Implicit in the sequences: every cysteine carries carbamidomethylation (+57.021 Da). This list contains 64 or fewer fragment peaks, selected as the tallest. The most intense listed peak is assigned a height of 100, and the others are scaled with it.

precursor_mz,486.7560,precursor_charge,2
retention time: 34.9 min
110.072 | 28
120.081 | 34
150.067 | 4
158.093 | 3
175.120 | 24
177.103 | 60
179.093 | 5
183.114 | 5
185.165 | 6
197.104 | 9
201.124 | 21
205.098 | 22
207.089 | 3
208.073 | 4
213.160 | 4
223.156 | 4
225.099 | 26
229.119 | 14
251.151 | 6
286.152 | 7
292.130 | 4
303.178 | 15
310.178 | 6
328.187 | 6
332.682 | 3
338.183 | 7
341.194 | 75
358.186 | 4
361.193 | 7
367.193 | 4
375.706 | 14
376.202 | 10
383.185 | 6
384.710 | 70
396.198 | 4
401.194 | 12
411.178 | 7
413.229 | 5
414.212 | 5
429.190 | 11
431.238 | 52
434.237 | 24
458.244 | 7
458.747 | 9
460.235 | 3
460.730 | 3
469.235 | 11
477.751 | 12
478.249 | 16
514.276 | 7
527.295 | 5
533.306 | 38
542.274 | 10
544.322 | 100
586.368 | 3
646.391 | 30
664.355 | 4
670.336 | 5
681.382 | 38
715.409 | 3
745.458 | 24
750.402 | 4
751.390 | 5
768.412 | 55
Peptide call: GFSHLQQR
Chance of being right: 0.99
Chemical formula: C42H65N15O12; Precursor mass error: +3.8 ppm; Bond coverage: 7 of 7; Source protein: Fanconi anemia group D2 protein (FANCD2, Q9BXW9); Neutral mass: 971.497 Da; Order taken from the database: none
Peaks accounted for:
110.072 | 28 [imm H]
120.081 | 34 [imm F]
150.067 | 4 [n/a]
158.093 | 3 [y1-17]
175.120 | 24 [y1]
177.103 | 60 [a2]
179.093 | 5 [n/a]
183.114 | 5 [n/a]
185.165 | 6 [n/a]
197.104 | 9 [internal-SH-28]
201.124 | 21 [n/a]
205.098 | 22 [b2]
207.089 | 3 [internal-SH-18]
208.073 | 4 [n/a]
213.160 | 4 [n/a]
223.156 | 4 [internal-HL-28]
225.099 | 26 [internal-SH]
229.119 | 14 [n/a]
251.151 | 6 [internal-HL]
286.152 | 7 [y2-17]
292.130 | 4 [b3]
303.178 | 15 [y2]
310.178 | 6 [n/a]
328.187 | 6 [n/a]
332.682 | 3 [y5-17^2]
338.183 | 7 [internal-SHL]
341.194 | 75 [y5^2]
358.186 | 4 [n/a]
361.193 | 7 [n/a]
367.193 | 4 [n/a]
375.706 | 14 [y6-18^2]
376.202 | 10 [n/a]
383.185 | 6 [n/a]
384.710 | 70 [y6^2]
396.198 | 4 [n/a]
401.194 | 12 [a4]
411.178 | 7 [b4-18]
413.229 | 5 [y3-18]
414.212 | 5 [y3-17]
429.190 | 11 [b4]
431.238 | 52 [y3]
434.237 | 24 [n/a]
458.244 | 7 [y7^2]
458.747 | 9 [n/a]
460.235 | 3 [n/a]
460.730 | 3 [n/a]
469.235 | 11 [n/a]
477.751 | 12 [precursor-18^2]
478.249 | 16 [n/a]
514.276 | 7 [a5]
527.295 | 5 [y4-17]
533.306 | 38 [n/a]
542.274 | 10 [b5]
544.322 | 100 [y4]
586.368 | 3 [n/a]
646.391 | 30 [n/a]
664.355 | 4 [y5-17]
670.336 | 5 [b6]
681.382 | 38 [y5]
715.409 | 3 [n/a]
745.458 | 24 [n/a]
750.402 | 4 [y6-18]
751.390 | 5 [y6-17]
768.412 | 55 [y6]

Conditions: The origin of the sample is Homo sapiens. Dissociation method: HCD.